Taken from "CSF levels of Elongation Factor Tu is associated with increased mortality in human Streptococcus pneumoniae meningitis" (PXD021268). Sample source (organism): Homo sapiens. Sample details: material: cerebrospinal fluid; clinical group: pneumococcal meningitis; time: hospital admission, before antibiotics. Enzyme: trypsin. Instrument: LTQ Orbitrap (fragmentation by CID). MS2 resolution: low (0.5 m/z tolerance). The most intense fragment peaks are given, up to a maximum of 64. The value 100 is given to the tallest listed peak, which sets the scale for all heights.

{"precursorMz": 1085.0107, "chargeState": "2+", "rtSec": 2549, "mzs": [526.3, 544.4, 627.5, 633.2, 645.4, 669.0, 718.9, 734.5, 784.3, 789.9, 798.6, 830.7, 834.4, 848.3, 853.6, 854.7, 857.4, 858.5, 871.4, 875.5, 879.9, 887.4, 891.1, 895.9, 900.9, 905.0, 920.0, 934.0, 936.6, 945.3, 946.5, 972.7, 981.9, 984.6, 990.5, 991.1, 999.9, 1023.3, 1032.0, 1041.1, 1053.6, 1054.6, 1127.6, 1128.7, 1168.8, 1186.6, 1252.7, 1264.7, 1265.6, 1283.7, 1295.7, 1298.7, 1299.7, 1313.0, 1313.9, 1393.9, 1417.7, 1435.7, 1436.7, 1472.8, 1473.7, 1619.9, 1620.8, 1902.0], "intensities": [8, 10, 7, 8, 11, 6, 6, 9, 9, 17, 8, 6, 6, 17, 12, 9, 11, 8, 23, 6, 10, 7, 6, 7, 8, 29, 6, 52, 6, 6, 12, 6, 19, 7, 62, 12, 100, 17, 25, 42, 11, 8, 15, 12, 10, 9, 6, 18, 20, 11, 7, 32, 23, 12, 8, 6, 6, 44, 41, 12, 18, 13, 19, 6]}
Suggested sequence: GNPGSHFC(cam)GGTLIHPSFVLTA, 85%; alternatively anything else, 15%
Molecular formula: C97H145N27O28S | Precursor mass error: -18.6 ppm | Explained intensity: 42% | Cleavages seen: 6 of 20 | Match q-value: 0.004 | Protein's organism: Homo sapiens | Specificity: one end was not made by the enzyme | Residues whose order the peaks leave open: G1-N2, P3-F7, G9-L12, P15-A21
Assigned peaks:
y7	734.5
y8-H2O	853.6
b8	857.4
b8+i	858.5
y8	871.4
y9	984.6
b19^2 or y19-H2O^2	990.5
y19^2	999.9
b13	1298.7
b13+i	1299.7
y13	1313.0
y13+i	1313.9
b14-H2O	1417.7
b14	1435.7
b14+i	1436.7
y14	1472.8
y15 or b16	1619.9